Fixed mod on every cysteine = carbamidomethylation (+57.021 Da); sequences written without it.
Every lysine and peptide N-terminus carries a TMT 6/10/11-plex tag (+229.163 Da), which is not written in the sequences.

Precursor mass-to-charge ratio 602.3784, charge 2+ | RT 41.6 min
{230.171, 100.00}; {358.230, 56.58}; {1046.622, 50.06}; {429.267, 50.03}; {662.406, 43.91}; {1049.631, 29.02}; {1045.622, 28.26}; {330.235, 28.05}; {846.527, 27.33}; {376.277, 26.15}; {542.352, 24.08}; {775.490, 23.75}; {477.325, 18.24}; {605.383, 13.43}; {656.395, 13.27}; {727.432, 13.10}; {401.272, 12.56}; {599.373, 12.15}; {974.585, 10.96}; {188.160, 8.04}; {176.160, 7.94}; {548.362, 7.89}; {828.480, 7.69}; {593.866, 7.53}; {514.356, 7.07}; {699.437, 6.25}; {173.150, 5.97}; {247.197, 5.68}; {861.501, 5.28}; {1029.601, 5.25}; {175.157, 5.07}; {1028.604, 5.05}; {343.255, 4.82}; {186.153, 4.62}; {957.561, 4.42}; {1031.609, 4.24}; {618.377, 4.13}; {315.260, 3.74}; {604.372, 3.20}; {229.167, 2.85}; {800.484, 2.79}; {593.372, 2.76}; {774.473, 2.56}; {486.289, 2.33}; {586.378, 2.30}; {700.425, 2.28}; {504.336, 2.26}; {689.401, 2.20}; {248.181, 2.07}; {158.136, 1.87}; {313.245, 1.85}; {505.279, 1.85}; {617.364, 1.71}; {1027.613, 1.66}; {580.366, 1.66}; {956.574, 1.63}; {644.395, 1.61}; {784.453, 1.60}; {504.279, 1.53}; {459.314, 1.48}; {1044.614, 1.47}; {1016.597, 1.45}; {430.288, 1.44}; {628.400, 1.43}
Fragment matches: y1 = 376.277 | y2 = 477.325 | y3 = 548.362 | y4 = 605.383 | y5 = 662.406 | y6 = 775.490 | y7 = 846.527 | b1 = 358.230 | b2 = 429.267 | b3 = 542.352 | b4 = 599.373 | b5 = 656.395 | b6 = 727.432 | b7 = 828.480 | y2-H2O = 459.314 | y5-H2O = 644.395 | a1 = 330.235 | a2 = 401.272 | a3 = 514.356 | a5 = 628.400 | a6 = 699.437 | a7 = 800.484 | parent-H2O²⁺ = 593.372 | parent-NH3²⁺ = 593.866 | tag ion = 230.171
Interpretation: QALGGATK, probability 99%
Modified residues: only the fixed ones; Elemental formula: C47[13C]8H96N12[15N]2O15; Calculated mass: 1202.7389 Da; Precursor error: +2.8 ppm; Bond coverage: 7 of 7; Observed mass: 1202.742 Da

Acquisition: In terms of species, the sample is from Mus musculus. Sample conditions: material: spinal cord, Triton X-100 insoluble fraction; extract: 0.5% Triton X-100 insoluble fraction. The protease here was trypsin. What were the spectra measured on? Orbitrap Fusion Lumos.